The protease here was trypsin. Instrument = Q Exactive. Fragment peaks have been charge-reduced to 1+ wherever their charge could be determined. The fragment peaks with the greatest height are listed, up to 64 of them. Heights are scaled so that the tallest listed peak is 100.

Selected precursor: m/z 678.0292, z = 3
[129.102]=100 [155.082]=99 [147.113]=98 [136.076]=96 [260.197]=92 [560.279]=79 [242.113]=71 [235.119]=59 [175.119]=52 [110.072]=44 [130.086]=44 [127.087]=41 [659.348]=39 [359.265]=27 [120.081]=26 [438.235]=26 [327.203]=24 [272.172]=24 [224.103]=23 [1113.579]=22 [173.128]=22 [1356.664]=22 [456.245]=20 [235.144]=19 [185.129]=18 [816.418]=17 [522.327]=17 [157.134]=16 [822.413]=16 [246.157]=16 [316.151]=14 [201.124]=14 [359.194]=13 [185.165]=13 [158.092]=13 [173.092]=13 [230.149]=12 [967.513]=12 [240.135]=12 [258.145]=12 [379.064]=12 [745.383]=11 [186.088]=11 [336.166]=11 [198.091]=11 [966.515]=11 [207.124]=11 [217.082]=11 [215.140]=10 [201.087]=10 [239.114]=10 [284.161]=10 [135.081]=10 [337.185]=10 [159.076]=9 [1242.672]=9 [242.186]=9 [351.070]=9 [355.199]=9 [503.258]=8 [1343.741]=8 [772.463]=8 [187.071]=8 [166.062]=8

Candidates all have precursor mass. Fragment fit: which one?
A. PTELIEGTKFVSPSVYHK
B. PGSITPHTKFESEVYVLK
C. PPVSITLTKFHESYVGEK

Option B. b and y ions with a match: 1 for A, 10 for B and 1 for C.

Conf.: secure
Peak identities: y1-H2O (129.102), b2 (155.082), y1 (147.113), imm(Y) (136.076), y2 (260.197), b3 (242.113), int PH (235.119), imm(H) (110.072), y1-NH3 (130.086), a2 (127.087), y3 (359.265), imm(F) (120.081), b5-H2O (438.235), a4 (327.203), b3-H2O (224.103), y9 (1113.579), int SI-CO (173.128), b5 (456.245), y4 (522.327), int SEV (316.151), int SI (201.124), int GSIT (359.194), int TK (230.149), y8 isotope (967.513), int GSI-H2O (240.135), int GSI (258.145), int TPH (336.166), y8 (966.515), int PH-CO (207.124), int ES (217.082), int IT (215.140), int HT (239.114), b4-H2O (337.185), y2-H2O (242.186), b4 (355.199)